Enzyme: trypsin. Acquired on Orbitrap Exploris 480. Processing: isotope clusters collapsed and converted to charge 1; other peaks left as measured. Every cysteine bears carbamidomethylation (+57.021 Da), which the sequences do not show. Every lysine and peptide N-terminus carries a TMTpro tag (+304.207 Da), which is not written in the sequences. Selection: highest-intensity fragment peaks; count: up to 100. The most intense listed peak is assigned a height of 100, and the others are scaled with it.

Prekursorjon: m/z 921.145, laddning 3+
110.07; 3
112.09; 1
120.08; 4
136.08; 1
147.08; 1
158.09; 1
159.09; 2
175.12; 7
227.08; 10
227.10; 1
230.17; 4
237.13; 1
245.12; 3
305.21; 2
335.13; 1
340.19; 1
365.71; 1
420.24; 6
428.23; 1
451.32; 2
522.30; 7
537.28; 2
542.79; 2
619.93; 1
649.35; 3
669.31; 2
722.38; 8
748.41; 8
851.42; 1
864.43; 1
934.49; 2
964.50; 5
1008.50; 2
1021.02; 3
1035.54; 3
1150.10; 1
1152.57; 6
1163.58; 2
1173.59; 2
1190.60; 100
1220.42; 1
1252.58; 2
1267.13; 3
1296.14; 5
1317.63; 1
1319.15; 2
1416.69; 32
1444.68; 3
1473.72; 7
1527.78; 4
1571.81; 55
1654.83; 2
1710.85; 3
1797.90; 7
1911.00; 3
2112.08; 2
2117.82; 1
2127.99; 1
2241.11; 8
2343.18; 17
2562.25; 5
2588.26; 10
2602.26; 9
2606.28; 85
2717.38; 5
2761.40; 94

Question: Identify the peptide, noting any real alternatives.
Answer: DQTVWTPRPADPELEAEFLSR
Conf.: confident, 99%

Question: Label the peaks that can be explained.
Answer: 175.12: y1, 522.30: y4, 722.38: y6, 851.42: y7, 964.50: y8, 1190.60: y10, 1473.72: y13, 420.24: b1, 649.35: b3, 748.41: b4, 934.49: b5, 1035.54: b6, 1571.81: b11, 1797.90: b13, 1911.00: b14, 158.09: y1-NH3, 245.12: y2-NH3, 2761.40: prec, 227.10: int PE, 340.19: int PEL, 537.28: int PRPAD, 669.31: int PELEAE, 112.09: Imm-R-NH3, 120.08: Imm-F, 159.09: Imm-W, 305.21: tag ion